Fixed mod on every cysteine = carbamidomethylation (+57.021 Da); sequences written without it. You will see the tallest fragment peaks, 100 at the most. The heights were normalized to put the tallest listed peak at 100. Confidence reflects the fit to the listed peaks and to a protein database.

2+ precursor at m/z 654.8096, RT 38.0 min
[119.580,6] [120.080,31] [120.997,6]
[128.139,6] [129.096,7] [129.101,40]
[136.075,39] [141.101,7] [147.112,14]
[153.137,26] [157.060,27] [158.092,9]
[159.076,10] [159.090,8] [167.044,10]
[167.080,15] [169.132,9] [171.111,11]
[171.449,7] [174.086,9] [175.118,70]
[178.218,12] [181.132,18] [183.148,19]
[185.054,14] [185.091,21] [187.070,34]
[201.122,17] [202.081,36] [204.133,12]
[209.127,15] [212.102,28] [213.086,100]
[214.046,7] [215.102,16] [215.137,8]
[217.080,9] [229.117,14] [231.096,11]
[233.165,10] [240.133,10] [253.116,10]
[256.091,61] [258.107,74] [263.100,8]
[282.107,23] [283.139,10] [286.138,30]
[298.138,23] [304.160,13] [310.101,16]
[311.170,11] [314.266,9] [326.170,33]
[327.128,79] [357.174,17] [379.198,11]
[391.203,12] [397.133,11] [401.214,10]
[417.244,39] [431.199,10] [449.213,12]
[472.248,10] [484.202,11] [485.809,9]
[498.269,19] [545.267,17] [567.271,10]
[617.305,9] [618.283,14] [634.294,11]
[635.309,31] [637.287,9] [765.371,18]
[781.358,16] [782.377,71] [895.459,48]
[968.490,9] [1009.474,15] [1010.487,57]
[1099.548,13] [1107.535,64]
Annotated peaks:
* 175.118 = y(1)
* 304.160 = y(2)
* 417.244 = y(3)
* 635.309 = y(4)
* 782.377 = y(5)
* 895.459 = y(6)
* 1010.487 = y(7)
* 1107.535 = y(8)
* 202.081 = b(2)
* 158.092 = y(1)-NH3
* 617.305 = y(4)-H2O
* 618.283 = y(4)-NH3
* 545.267 = y(8)-H2O 2+
* 185.054 = b(2)-NH3
* 282.107 = b(3)-NH3
* 397.133 = b(4)-NH3
* 174.086 = a(2)
* 326.170 = internal-PDI
* 327.128 = internal-NPD
* 120.080 = imm(F)
* 159.090 = imm(W)
Possible identities:
1. SNPDIFW[+31.9898]IER, 0.90
Formula: C59H85N15O19 | Error: -7.6 ppm | Share of listed intensity explained: 39% | Backbone bonds with an ion: 8 of 9 | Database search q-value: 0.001 | Species: Flavobacterium johnsoniae | Stretches of unproven order: S1-N2

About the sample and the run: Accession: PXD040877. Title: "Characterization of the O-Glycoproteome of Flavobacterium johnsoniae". Sample organism: Flavobacterium johnsoniae UW101. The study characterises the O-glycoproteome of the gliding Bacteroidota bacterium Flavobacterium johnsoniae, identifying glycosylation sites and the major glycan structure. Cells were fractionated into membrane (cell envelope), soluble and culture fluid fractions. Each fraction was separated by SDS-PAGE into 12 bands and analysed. Conditions of this sample: strain: UW101; material: soluble fraction; extract: SDS-PAGE gel bands, trypsin digest. The digestion used trypsin. Analysis was carried out on Orbitrap Fusion Lumos.